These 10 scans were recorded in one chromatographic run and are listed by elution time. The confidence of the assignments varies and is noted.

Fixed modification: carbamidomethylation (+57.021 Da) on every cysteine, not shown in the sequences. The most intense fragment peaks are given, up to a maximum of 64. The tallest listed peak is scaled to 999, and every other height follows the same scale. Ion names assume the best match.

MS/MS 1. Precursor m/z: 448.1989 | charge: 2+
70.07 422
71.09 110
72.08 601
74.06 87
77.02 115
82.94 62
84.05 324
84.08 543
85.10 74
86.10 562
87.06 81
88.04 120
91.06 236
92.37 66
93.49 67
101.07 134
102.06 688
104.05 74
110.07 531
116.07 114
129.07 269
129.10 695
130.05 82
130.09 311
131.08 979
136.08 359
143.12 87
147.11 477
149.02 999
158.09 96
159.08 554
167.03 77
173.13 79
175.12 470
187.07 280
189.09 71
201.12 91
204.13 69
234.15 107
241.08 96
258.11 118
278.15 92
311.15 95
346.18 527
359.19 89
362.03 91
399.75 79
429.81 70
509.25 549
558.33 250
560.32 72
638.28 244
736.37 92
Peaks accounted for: imm. E-18 at 84.05 | a2 at 101.07 | imm. E at 102.06 | b2 at 129.07 | imm. Y at 136.08 | y1-17 at 158.09 | y1 at 175.12 | b3 at 258.11 | y4 at 346.18 | y5 at 509.25 | y6 at 638.28
Possible peptides: {"AGEEYGGGR": 0.98}

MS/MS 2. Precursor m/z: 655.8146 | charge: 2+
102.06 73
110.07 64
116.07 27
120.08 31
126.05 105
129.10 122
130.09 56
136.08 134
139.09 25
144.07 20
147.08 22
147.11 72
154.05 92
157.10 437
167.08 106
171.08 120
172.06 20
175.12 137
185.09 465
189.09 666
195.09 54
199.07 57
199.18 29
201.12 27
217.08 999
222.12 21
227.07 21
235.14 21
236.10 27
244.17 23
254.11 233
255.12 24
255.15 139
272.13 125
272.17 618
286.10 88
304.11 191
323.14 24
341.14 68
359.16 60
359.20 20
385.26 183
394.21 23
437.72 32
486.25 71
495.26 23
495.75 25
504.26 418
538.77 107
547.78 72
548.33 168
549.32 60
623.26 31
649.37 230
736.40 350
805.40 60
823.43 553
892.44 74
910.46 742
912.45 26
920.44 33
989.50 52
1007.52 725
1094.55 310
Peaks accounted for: imm. E at 102.06 | imm. Y at 136.08 | int(SP-28) at 157.10 | int(SP-18) at 167.08 | y1 at 175.12 | int(SP) at 185.09 | a2 at 189.09 | b2-18 at 199.07 | b2 at 217.08 | int(SPS-18) at 254.11 | y2-17 at 255.15 | int(SPS) at 272.13 | y2 at 272.17 | b3-18 at 286.10 | b3 at 304.11 | int(SPSS) at 359.16 | y3 at 385.26 | y9-18^2+ at 495.26 | y9^2+ at 504.26 | y10-18^2+ at 538.77 | y10^2+ at 547.78 | int(PSSSTY) at 623.26 | y5 at 649.37 | y6 at 736.40 | y7 at 823.43 | y8 at 910.46 | y9-18 at 989.50 | y9 at 1007.52 | y10 at 1094.55
Possible peptides: {"SESPSSSTYIPR": 0.99}

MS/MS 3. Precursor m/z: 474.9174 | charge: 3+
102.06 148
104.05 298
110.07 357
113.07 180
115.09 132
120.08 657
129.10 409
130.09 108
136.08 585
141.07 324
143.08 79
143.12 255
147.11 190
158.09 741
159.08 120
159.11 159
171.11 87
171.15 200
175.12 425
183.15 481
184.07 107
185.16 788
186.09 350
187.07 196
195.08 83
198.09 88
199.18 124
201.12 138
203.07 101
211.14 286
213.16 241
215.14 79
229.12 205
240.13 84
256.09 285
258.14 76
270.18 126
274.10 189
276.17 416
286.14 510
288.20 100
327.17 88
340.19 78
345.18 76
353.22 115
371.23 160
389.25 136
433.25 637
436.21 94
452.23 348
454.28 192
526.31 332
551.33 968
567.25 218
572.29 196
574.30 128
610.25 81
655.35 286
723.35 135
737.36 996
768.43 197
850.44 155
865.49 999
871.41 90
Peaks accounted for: imm. E at 102.06 | imm. H at 110.07 | a2 at 158.09 | y1 at 175.12 | b2 at 186.09 | int(ADS-18) at 256.09 | int(ADS) at 274.10 | y2 at 276.17 | int(PLE) at 340.19 | y3 at 389.25 | y7^2+ at 433.25 | y4 at 526.31 | b11^2+ at 574.30 | y5 at 655.35 | y6 at 768.43 | y7 at 865.49
Possible peptides: {"NAADSVPLEHITR": 0.99}

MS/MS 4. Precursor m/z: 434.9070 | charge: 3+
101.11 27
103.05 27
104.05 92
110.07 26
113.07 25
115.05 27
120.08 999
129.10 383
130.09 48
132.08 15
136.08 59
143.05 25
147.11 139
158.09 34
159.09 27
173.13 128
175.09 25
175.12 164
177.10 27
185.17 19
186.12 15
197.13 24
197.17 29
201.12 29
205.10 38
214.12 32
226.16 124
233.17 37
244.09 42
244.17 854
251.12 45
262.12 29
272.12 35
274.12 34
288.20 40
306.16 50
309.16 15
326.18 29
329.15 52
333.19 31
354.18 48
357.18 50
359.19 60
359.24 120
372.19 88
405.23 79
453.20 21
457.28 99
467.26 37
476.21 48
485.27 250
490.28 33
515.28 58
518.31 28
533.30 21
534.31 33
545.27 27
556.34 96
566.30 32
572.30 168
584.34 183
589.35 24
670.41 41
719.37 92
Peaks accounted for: a1 at 101.11 | b3-18^2+ at 113.07 | int(GG) at 115.05 | imm. F at 120.08 | y1-18 at 129.10 | y1-17 at 130.09 | y1 at 147.11 | int(FG-28) at 177.10 | b2 at 186.12 | int(FG) at 205.10 | int(GGV) at 214.12 | y2-18 at 226.16 | int(GGE) at 244.09 | y2 at 244.17 | int(FGG) at 262.12 | int(GVD) at 272.12 | int(GGVD) at 329.15 | b4-18 at 354.18 | int(GGEL) at 357.18 | y3 at 359.19 | b4 at 372.19 | a5 at 457.28 | b5-18 at 467.26 | b5 at 485.27 | y5 at 515.28 | a6 at 556.34 | y6 at 572.30 | b6 at 584.34 | y7 at 719.37
Possible peptides: {"KGGELVFGGVDPK": 0.99}

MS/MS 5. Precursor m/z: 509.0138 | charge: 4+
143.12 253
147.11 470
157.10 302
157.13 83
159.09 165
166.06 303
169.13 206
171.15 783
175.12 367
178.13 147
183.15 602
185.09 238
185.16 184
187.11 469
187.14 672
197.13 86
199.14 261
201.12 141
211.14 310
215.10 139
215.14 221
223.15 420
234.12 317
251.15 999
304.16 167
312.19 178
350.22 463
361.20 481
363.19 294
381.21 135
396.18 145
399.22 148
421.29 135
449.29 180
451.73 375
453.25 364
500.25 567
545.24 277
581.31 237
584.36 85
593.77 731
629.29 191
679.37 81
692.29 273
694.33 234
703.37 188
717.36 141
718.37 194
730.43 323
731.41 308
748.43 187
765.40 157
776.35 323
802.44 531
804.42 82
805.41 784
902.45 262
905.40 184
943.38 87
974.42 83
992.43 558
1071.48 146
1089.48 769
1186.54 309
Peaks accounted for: y1 at 147.11 | a2 at 171.15 | b2 at 199.14 | int(PIT) at 312.19 | int(VLH) at 350.22 | y3 at 363.19 | y10^3+ at 396.18 | int(PITS) at 399.22 | a4 at 421.29 | b4 at 449.29 | y4 at 500.25 | y9^2+ at 545.24 | y10^2+ at 593.77 | y5 at 629.29 | y6 at 776.35 | y7 at 905.40 | y8-18 at 974.42 | y8 at 992.43 | y9-18 at 1071.48 | y9 at 1089.48 | y10 at 1186.54
Possible peptides: {"VVLHPITSPPSEFEHSEK": 0.99}

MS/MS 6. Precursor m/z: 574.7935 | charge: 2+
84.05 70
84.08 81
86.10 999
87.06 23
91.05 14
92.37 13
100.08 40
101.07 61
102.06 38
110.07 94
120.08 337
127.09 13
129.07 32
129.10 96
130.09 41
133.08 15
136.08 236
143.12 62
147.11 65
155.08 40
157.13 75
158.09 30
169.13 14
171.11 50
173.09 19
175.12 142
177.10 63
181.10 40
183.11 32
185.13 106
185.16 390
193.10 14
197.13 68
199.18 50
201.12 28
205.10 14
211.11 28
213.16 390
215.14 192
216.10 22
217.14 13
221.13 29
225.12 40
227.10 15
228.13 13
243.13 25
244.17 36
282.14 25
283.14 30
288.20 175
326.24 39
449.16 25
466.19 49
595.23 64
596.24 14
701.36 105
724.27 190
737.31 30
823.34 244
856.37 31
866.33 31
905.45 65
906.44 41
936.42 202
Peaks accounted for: imm. E-18 at 84.05 | imm. L/I at 86.10 | imm. E at 102.06 | y1-17 at 158.09 | y1 at 175.12 | a2 at 185.16 | b2 at 213.16 | b3 at 326.24 | y3-17 at 449.16 | y3 at 466.19 | y4 at 595.23 | y5 at 724.27 | y6 at 823.34 | y7 at 936.42
Possible peptides: {"VLIVEECMR": 0.99}

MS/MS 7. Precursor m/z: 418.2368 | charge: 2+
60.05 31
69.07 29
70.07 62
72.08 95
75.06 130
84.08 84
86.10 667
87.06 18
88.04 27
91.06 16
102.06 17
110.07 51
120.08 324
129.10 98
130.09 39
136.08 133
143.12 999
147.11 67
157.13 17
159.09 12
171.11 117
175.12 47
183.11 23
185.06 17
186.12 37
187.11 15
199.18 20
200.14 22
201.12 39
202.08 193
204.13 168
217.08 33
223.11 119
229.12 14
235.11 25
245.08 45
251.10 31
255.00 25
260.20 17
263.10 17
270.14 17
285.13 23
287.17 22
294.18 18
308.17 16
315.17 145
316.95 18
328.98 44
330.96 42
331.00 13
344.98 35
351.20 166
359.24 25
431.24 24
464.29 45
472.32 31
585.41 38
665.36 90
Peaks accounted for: imm. S at 60.05 | imm. K-17 at 84.08 | imm. L/I at 86.10 | imm. N at 87.06 | imm. F at 120.08 | y1-18 at 129.10 | y1-17 at 130.09 | a2 at 143.12 | y1 at 147.11 | b2 at 171.11 | int(IS-18) at 183.11 | y2-18 at 186.12 | y2-17 at 187.11 | int(IS) at 201.12 | int(SN) at 202.08 | y2 at 204.13 | int(ISN) at 315.17 | y3 at 351.20 | y4 at 464.29 | y6 at 665.36
Possible peptides: {"GISNLFGK": 0.98}

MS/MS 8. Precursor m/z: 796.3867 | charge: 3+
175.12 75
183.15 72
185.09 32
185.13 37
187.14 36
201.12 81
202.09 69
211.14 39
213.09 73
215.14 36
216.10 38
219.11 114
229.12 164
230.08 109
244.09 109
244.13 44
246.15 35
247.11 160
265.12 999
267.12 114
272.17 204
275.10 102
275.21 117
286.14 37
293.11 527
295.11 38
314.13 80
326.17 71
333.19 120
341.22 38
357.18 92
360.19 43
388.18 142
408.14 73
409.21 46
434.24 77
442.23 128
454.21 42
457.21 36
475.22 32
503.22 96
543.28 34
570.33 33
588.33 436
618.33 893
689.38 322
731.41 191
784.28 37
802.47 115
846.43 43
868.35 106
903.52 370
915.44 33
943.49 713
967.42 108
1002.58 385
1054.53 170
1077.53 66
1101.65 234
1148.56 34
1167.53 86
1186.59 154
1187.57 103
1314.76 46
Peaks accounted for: int(TI-28) at 187.14 | int(VT) at 201.12 | int(TI) at 215.14 | int(TN) at 216.10 | int(DN) at 230.08 | int(DK) at 244.13 | y4^2+ at 246.15 | a2 at 265.12 | b2-18 at 275.10 | y2 at 275.21 | b2 at 293.11 | int(PTD) at 314.13 | b3 at 408.14 | int(PTDK) at 442.23 | y5-18 at 570.33 | y5 at 588.33 | y6 at 689.38 | b6 at 784.28 | y7 at 802.47 | y8 at 903.52 | y9 at 1002.58 | y10 at 1101.65 | y12 at 1314.76
Possible peptides: {"YEDNFDSTTNVVVTITPTDKK": 0.90}

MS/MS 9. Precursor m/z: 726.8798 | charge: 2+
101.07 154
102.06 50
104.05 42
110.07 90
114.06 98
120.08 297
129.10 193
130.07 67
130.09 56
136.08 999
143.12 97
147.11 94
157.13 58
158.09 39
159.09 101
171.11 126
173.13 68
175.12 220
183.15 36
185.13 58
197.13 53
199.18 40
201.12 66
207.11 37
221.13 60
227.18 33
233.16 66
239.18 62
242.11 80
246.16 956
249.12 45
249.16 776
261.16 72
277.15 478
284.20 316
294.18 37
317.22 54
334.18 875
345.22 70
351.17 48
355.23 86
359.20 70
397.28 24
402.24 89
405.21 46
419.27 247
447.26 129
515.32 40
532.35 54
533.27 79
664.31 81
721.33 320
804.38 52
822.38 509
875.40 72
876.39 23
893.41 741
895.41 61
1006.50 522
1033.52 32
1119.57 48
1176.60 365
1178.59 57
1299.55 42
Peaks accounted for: imm. M at 104.05 | imm. Y at 136.08 | int(LG-28) at 143.12 | int(LA-28) at 157.13 | y1-17 at 158.09 | int(LG) at 171.11 | y1 at 175.12 | int(LA) at 185.13 | int(LL-28) at 199.18 | int(LL) at 227.18 | y2 at 246.16 | a2 at 249.16 | b2 at 277.15 | int(LGL) at 284.20 | b3 at 334.18 | int(GLLA) at 355.23 | int(LGLL) at 397.28 | a4 at 419.27 | b4 at 447.26 | y5 at 533.27 | y6 at 664.31 | y7 at 721.33 | y8 at 822.38 | y9-18 at 875.40 | y9-17 at 876.39 | y9 at 893.41 | y10 at 1006.50 | y12 at 1176.60
Possible peptides: {"YLGLLATGMTADAR": 0.99}

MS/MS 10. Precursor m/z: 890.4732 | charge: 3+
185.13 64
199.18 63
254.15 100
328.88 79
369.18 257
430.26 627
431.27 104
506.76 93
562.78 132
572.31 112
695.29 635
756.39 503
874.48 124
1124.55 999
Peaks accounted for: int(LA) at 185.13 | a2 at 199.18 | int(PGV) at 254.15 | int(PGVD) at 369.18 | y4 at 430.26 | y11^2+ at 562.78 | y7 at 756.39 | y11 at 1124.55
Possible peptides: {"LLADQSFVSSILASLPGVDPNDPSVK": 0.60, "other": 0.40}

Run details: Taxon: Glycine max. Recorded for this sample: material: leaf; setting: growth chamber, vermiculite; time: 28 days after planting. The digesting enzyme was trypsin. MS/MS acquired on Q Exactive HF.